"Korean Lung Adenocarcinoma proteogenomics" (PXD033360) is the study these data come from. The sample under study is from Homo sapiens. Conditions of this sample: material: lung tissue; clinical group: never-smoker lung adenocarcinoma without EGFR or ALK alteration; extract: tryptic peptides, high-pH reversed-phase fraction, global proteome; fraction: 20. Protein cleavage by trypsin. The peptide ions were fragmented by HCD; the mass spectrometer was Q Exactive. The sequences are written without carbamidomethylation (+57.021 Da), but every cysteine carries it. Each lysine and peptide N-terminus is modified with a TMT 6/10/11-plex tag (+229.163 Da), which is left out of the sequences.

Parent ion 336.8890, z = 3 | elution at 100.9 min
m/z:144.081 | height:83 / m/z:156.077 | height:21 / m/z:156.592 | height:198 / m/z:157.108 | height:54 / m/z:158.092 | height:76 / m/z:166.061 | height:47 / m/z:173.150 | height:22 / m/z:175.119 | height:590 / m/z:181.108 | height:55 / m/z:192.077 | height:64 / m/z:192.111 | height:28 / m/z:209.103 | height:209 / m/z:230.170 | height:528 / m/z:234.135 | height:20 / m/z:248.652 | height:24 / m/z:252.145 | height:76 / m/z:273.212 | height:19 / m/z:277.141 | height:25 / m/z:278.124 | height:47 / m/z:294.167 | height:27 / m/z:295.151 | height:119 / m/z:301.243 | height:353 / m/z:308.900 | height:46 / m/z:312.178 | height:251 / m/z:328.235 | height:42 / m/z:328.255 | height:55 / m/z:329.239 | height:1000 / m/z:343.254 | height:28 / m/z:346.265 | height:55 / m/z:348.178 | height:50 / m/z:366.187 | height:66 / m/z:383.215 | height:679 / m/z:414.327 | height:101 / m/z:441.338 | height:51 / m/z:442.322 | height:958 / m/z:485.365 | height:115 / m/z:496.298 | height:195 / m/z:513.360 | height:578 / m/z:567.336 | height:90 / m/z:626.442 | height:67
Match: VIALAHR 99%
Formula: C43[13C]4H82N13[15N]O10
Mass error: +0.9 ppm
Share of listed intensity explained: 89%
Cleavages seen: 6 of 6
Protein match: Polyamine-transporting ATPase 13A3 (ATP13A3, Q9H7F0)
Residues: 685-691
Organism: Homo sapiens
Residues the ladder does not order: none
Fragment ions:
175.119  y1
312.178  y2
156.592  y2 2+
383.215  y3
192.111  y3 2+
496.298  y4
248.652  y4 2+
567.336  y5
329.239  b1
442.322  b2
513.360  b3
626.442  b4
157.108  y1-H2O
158.092  y1-NH3
294.167  y2-H2O
295.151  y2-NH3
366.187  y3-NH3
301.243  a1
414.327  a2
485.365  a3
181.108  int(AH-CO)
209.103  int(AH)
230.170  cleaved tag